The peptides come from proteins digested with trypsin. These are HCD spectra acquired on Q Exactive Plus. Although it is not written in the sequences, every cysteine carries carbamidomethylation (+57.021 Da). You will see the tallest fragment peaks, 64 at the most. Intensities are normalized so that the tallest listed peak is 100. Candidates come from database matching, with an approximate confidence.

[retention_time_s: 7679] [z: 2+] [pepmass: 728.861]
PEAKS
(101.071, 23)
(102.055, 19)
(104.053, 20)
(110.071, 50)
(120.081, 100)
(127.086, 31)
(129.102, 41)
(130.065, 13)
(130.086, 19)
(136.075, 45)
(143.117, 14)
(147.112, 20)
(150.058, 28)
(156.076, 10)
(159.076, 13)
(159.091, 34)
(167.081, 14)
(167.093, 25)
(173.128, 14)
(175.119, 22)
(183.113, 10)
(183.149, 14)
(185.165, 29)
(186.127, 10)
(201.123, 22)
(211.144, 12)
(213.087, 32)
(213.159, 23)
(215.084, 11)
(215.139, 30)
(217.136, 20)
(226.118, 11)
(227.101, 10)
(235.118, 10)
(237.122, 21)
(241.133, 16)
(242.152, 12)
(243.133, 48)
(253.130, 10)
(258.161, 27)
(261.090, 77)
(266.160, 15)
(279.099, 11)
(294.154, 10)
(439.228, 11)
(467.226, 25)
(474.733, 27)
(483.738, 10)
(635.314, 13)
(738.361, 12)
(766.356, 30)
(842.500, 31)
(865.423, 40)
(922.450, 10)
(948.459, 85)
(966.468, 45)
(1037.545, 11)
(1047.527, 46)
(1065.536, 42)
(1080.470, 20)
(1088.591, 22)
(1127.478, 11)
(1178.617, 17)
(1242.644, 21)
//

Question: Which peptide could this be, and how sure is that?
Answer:
1. LDTHPAMVTVLEM (prob. 0.99)

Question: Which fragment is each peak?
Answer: imm. E (102.055) | imm. M (104.053) | imm. H (110.071) | y1 (150.058) | a2 (201.123) | y2-H2O (261.090) | y2 (279.099) | a4 (439.228) | b4 (467.226) | b9-H2O^2 (474.733) | b9^2 (483.738) | b6 (635.314) | a7 (738.361) | b7 (766.356) | b8 (865.423) | b9-H2O (948.459) | b9 (966.468) | a10 (1037.545) | b10-H2O (1047.527) | b10 (1065.536) | b11 (1178.617)

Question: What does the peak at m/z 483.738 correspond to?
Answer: The ion b9^2 gives the peak at m/z 483.738; it corresponds to the first 9 residues (LDTHPAMVT), charge 2+.

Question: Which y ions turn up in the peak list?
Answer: y1 and y2.

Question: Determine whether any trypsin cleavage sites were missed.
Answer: No.

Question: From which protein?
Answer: Heat shock protein 75 kDa, mitochondrial (Trap1, Q9CQN1), residues 605 to 617.